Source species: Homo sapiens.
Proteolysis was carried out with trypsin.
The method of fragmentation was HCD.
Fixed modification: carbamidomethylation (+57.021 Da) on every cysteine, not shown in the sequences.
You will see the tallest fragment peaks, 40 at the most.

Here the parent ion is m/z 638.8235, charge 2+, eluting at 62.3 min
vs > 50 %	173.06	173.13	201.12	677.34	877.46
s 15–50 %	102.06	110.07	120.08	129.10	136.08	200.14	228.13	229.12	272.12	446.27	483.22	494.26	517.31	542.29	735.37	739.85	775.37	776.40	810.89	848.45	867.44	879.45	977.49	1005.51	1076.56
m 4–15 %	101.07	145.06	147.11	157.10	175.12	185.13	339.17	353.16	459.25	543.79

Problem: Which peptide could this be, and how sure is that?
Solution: [Carbamyl]-EVQTVCAGLTR
Match confidence: high, 90%
Other possibilities: none close

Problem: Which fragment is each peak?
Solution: {"101.07": "immonium Q", "102.06": "immonium E", "145.06": "a1", "173.06": "b1", "175.12": "y1", "200.14": "int(VQ-CO)", "228.13": "int(VQ)", "272.12": "b2", "339.17": "y6²⁺", "446.27": "y4", "483.22": "b4-H2O", "494.26": "y9-H2O²⁺", "517.31": "y5", "543.79": "y10-H2O²⁺", "677.34": "y6", "776.40": "y7", "877.46": "y8", "1005.51": "y9"}
Likely also present: SIVELM[Oxidation]AIQEK (2+, m/z 638.84): y1 147.11, b2 201.12, y6 735.37, y7 848.45, y8 977.49, y9 1076.56